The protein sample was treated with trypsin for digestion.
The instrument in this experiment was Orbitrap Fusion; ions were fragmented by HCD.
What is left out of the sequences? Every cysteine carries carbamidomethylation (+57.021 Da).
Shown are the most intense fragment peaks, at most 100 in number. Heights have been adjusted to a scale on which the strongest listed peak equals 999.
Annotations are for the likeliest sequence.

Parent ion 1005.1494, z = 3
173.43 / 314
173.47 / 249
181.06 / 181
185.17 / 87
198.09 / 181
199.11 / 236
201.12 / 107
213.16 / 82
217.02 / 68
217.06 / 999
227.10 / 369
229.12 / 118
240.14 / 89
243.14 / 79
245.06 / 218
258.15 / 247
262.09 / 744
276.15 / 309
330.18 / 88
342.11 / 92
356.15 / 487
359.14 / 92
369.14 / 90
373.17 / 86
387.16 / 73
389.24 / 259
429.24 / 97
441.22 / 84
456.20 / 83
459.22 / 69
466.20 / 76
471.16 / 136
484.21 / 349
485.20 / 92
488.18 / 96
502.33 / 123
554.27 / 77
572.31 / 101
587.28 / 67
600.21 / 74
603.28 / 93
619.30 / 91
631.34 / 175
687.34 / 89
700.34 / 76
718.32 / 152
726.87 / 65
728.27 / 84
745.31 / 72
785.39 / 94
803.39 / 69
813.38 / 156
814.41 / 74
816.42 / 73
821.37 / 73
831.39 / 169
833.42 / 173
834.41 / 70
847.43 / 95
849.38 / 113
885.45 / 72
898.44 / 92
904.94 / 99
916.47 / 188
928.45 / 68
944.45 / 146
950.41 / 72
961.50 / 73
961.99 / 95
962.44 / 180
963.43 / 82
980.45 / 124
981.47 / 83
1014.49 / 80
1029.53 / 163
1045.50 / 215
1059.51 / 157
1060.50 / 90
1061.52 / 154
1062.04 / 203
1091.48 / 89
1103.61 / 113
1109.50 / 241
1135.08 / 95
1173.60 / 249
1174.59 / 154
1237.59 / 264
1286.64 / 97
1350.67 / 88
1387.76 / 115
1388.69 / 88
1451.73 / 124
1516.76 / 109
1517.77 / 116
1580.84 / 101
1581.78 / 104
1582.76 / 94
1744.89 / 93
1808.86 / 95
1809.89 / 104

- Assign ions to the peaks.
  276.15 y2 +EK; 389.24 y3 +I; 502.33 y4 +L; 833.42 y7 +SDE; 980.45 y8 +M[Oxidation]; 1109.50 y9 +E; 1237.59 y10 +K; 619.30 y10^2; 1350.67 y11 +I; 1451.73 y12 +T; 847.43 y14^2 +IE; 1808.86 y15 +D; 904.94 y15^2; 961.50 y16^2 +I; 1135.08 y19^2 +FSL; 262.09 b2 +M[Oxidation]N; 359.14 b3 +P; 488.18 b4 +E; 258.15 y2-H2O; 962.44 y8-H2O; 963.43 y8-NH3; 1045.50 y9-CH4SO; 1091.48 y9-H2O; 1173.60 y10-CH4SO; 1516.76 y13-CH4SO; 1744.89 y15-CH4SO; 198.09 b2-CH4SO; 245.06 b2-NH3; 342.11 b3-NH3; 471.16 b4-NH3; 728.27 b6-NH3; 944.45 b16-NH3^2; 356.15 internal-PEE; 484.21 internal-PEEQ; 961.99 y16^2 isotope; 1517.77 y13-CH4SO isotope

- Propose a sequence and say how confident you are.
  #1 M[Oxidation]NPEEQFSLIDIETIKEM[Oxidation]SDELIEK 0.99

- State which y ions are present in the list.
  y2, y3, y4, y7, y8, y9, y10, y11, y12, y14, y15, y16 and y19.